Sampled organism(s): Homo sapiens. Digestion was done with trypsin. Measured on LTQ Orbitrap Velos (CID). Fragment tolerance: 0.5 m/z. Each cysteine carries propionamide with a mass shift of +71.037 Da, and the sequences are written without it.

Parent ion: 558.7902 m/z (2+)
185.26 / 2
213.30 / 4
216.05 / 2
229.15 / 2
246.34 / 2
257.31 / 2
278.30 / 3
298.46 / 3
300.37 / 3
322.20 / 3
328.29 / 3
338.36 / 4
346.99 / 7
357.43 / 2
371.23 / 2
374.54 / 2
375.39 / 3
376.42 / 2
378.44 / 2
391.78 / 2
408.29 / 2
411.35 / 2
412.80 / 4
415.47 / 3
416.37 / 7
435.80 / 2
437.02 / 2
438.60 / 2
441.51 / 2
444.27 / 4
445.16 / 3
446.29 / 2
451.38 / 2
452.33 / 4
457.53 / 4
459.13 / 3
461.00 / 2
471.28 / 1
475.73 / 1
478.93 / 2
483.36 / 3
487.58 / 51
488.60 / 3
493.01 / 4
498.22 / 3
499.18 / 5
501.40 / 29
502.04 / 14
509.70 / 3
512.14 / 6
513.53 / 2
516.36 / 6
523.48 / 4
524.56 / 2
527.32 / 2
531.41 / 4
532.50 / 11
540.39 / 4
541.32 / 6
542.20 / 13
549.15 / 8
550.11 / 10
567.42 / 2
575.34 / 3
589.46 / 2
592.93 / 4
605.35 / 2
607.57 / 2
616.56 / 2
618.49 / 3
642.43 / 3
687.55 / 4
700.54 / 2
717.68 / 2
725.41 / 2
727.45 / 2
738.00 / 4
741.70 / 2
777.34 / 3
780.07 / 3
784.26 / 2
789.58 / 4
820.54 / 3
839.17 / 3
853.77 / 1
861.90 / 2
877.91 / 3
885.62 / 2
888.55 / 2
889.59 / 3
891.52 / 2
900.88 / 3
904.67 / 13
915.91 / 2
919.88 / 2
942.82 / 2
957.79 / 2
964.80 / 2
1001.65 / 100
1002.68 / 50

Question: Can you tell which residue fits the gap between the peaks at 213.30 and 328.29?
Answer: A gap of 114.99 fits aspartate (D), residue mass 115.03.

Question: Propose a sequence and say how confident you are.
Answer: VLDFEHFLP
Probability correct: 99%

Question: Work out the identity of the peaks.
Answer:
ion	m/z
b_8	1001.65
b_8 isotope	1002.68
b_8^2+	501.40
y_7	904.67
p-H2O^2+	550.11
b_2	213.30
y_6	789.58
y_5	642.43
a_3	300.37
b_3	328.29
y_4	513.53
b_7	888.55
a_2	185.26

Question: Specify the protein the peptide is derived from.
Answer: Myosin light polypeptide 6 (MYL6, P60660), residues 64 to 72.

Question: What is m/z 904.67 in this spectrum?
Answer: m/z 904.67 is assigned as y_7, that is, the last 7 residues (DFEHFLP), charge 1+.

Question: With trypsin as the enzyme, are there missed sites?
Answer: None.

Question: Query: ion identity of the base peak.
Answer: m/z 1001.65 is assigned as b_8, that is, the first 8 residues (VLDFEHFL), charge 1+.